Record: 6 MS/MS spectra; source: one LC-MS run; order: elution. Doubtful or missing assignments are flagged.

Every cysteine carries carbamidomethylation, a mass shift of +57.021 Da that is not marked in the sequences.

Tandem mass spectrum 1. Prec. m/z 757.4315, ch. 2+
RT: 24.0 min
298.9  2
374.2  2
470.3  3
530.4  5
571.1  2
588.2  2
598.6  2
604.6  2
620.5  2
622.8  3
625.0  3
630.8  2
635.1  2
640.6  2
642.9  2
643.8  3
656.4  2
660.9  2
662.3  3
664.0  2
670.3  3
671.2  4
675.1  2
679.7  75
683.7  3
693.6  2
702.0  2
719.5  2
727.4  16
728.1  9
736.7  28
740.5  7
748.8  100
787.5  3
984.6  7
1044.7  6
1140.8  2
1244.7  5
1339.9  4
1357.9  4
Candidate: no confident match

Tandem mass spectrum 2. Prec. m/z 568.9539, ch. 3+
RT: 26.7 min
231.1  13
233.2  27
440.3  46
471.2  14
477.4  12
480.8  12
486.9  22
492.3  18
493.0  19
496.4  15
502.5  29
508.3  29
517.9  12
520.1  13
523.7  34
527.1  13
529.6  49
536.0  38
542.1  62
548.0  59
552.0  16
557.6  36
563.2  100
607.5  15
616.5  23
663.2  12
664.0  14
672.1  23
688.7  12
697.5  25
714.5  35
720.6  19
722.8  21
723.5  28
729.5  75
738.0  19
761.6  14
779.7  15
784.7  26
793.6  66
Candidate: unknown

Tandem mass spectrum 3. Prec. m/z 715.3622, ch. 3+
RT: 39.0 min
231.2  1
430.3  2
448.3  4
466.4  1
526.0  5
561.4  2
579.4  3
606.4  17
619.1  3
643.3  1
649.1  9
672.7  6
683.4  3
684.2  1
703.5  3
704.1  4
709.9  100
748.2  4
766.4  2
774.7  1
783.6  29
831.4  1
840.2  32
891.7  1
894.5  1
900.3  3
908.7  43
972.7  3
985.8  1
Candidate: unknown

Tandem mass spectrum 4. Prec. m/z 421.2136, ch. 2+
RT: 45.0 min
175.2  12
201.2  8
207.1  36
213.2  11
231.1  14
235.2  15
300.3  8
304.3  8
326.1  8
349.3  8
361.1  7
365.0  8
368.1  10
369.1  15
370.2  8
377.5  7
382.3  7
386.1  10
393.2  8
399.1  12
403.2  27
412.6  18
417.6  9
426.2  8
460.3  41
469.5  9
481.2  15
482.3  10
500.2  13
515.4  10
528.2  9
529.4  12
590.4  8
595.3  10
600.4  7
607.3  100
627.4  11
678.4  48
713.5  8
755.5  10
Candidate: YAFGVER
Est. probability: 0.95
Annotation: y_5 = 607.3; y_6 = 678.4; y_4 = 460.3; a_2 = 207.1; y_3 = 403.2; b_2 = 235.2; y_1 = 175.2; y_2 = 304.3; y_5-17 = 590.4; b_3 = 382.3

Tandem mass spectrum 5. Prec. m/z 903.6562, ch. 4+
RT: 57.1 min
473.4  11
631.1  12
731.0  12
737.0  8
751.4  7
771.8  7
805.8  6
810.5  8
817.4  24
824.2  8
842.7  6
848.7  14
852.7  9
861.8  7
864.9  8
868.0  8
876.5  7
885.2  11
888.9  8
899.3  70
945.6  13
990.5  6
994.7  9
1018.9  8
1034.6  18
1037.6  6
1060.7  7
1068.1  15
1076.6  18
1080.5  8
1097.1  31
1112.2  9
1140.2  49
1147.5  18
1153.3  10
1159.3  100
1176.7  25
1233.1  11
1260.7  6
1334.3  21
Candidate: unidentified

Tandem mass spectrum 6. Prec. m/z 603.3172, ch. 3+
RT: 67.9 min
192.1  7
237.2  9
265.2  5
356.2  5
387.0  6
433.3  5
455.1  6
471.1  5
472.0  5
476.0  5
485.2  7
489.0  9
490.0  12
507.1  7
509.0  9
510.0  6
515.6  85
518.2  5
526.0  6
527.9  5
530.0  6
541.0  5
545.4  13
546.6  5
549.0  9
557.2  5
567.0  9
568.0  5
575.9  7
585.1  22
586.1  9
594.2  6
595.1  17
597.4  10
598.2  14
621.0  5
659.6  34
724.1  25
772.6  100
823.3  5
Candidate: unknown

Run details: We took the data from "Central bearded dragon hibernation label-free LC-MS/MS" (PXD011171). Sample: Pogona vitticeps. Tissue homogenized in RIPA buffer with protease inhibitors, trypsin digestion, nanoLC C18 60 min gradient, Orbitrap Fusion Lumos positive DDA, HCD with ion-trap MS2, label-free quantification, Mascot search. Protease used: trypsin. Which instrument? Orbitrap Fusion Lumos. The fragment scans are low resolution (about ±0.5 m/z).